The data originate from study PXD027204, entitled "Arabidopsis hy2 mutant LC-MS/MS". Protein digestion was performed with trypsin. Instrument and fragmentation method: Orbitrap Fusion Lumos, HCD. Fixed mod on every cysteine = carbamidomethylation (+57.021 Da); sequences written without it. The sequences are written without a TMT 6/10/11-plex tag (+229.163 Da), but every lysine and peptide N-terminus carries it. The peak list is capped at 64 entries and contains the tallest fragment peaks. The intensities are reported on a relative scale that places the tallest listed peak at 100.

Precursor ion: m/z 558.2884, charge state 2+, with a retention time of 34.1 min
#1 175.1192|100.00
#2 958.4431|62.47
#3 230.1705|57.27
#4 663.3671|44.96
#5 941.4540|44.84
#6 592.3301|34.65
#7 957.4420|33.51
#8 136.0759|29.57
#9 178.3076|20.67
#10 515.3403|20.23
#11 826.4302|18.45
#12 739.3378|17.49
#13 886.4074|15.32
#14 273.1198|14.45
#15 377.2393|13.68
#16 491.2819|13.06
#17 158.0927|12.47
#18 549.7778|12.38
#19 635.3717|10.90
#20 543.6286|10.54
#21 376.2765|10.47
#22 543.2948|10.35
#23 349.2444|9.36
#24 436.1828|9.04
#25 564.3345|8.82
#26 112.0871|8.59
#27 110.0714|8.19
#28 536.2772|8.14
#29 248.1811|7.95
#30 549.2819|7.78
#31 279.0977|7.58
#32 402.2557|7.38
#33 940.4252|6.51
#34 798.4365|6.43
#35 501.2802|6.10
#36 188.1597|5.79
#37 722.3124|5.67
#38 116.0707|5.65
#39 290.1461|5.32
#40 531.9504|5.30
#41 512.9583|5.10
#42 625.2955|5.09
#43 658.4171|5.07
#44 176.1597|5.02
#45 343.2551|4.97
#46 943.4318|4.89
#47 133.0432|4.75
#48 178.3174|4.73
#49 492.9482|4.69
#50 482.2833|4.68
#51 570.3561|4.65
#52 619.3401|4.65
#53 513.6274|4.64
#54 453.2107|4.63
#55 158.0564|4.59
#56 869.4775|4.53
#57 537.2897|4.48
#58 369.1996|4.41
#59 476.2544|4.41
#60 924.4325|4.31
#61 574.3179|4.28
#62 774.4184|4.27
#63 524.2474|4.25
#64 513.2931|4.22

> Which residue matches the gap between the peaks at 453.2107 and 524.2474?
The gap amounts to 71.0367; the matching residue is alanine (A) at residue mass 71.0371.

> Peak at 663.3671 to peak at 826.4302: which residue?
gap=163.0631; residue=tyrosine (Y); residue mass=163.0633

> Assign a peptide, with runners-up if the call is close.
FNTAYDR, probability 0.99

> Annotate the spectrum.
175.1192  y1
290.1461  y2
453.2107  y3
524.2474  y4
625.2955  y5
739.3378  y6
377.2393  b1
491.2819  b2
592.3301  b3
663.3671  b4
826.4302  b5
941.4540  b6
158.0927  y1-NH3
273.1198  y2-NH3
436.1828  y3-NH3
722.3124  y6-NH3
574.3179  b3-H2O
924.4325  b6-NH3
349.2444  a1
564.3345  a3
635.3717  a4
798.4365  a5
549.2819  precursor-H2O^2
549.7778  precursor-NH3^2
279.0977  int. YD
112.0871  imm R-NH3
136.0759  imm Y
230.1705  intact tag